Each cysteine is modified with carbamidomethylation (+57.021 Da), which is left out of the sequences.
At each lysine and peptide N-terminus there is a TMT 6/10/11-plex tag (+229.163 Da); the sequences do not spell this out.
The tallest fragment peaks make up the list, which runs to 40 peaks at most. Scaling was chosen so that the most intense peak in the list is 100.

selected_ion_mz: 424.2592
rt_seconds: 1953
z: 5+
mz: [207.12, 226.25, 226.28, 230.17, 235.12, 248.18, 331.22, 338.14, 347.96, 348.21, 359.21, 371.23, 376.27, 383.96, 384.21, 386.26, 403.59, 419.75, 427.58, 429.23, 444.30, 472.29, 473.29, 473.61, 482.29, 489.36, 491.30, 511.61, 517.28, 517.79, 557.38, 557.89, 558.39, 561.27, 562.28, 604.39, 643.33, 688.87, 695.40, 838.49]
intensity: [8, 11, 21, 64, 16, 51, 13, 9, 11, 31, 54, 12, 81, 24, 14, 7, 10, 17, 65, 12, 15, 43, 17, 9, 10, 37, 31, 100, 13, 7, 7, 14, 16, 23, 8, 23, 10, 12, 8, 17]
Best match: ELIAEHKPHIDK (very strong)
Modifications: only the fixed ones
Chemical formula: C88[13C]12H164N21[15N]3O25
Bond coverage: 7 of 11
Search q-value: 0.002
Protein: Dystonin (DST, Q03001)
Residues: 5985-5996
Protein's organism: Homo sapiens
Order not fixed by the main ion series: I3-K7
Peaks accounted for: 230.17 [whole tag]; 331.22 [a1]; 338.14 [int(AEH)]; 359.21 [b1]; 371.23 [y4(2+)]; 376.27 [y1]; 419.75 [y5(2+)]; 444.30 [a2]; 472.29 [b2]; 473.29 [y2-H2O]; 491.30 [y2]; 557.38 [a3]; 604.39 [y3]; 695.40 [int(AEHK)]; 838.49 [y5]

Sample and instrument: Biological source: Homo sapiens. Sample conditions: strain: SaOS-2; material: osteosarcoma cells; tmt mix: MST4 overexpression and empty vector control, three replicates each. The enzyme used for digestion was trypsin. Setup: Orbitrap Fusion, HCD.